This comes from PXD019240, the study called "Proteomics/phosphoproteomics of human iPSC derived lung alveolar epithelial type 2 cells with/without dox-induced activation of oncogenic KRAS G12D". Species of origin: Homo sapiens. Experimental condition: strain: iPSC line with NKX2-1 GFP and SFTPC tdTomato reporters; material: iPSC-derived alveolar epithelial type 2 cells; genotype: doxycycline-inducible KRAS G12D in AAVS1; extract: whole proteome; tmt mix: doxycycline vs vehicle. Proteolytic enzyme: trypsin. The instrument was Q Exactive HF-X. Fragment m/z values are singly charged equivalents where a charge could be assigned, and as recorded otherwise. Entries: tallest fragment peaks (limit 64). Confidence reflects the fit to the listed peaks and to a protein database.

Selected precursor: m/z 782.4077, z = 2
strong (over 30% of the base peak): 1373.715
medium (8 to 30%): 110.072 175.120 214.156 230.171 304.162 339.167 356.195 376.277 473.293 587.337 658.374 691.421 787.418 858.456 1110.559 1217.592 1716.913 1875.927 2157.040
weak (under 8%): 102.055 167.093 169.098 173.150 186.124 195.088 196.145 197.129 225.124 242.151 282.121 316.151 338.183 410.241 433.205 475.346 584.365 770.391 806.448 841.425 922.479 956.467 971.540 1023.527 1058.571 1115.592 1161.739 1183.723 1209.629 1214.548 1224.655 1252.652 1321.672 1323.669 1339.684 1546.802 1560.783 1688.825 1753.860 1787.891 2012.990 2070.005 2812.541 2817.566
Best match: QINVSTDDSEVK[TMT6plex] [0.90]
PTMs: a TMT 6/10/11-plex tag on K12 | Calculated mass: 1562.7991 Da | Error: +1.1 ppm | Explained intensity: 21% | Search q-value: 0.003 | Taxon: Homo sapiens
Assigned peaks:
102.055  Imm-E
214.156  a2
225.124  b2-NH3
230.171  whole tag
242.151  b2
338.183  b3-H2O
339.167  b3-NH3
356.195  b3
376.277  y1
475.346  y2
691.421  y4
806.448  y5